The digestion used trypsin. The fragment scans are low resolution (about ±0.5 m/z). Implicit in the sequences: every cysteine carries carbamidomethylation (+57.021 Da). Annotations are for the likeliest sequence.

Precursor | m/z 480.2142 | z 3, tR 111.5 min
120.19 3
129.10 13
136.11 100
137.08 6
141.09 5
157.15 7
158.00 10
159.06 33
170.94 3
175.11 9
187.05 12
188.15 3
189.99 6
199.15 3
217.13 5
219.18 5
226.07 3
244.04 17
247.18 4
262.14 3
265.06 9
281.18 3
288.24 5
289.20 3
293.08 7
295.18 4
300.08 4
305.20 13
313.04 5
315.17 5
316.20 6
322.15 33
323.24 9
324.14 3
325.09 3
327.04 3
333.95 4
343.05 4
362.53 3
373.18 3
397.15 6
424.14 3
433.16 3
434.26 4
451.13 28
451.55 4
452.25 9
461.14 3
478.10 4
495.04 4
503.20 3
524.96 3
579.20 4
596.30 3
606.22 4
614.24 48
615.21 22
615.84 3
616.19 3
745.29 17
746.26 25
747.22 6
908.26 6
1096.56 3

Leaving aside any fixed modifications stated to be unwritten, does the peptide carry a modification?
No modification to report.

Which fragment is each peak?
136.11 (imm. Y), 614.24 (y4), 322.15 (y2), 159.06 (a2), 451.13 (y3), 615.21 (y4 isotope), 745.29 (y5), 244.04 (b3), 305.20 (y2-NH3), 187.05 (b2), 158.00 (y1-NH3), 175.11 (y1), 315.17 (a4), 343.05 (b4), 433.16 (y3-H2O), 373.18 (y5++), 120.19 (imm. F), 596.30 (y4-H2O), 1096.56 (y8)

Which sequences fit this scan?
DAGVSTYMYEFR - 99%

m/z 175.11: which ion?
The peak at m/z 175.11 belongs to y1, i.e. the last residue (R), charge 1+.

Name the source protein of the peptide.
Carboxylesterase 1C (Ces1c, P23953), residues 426 to 437 (not unique: other genes encoding it, 1).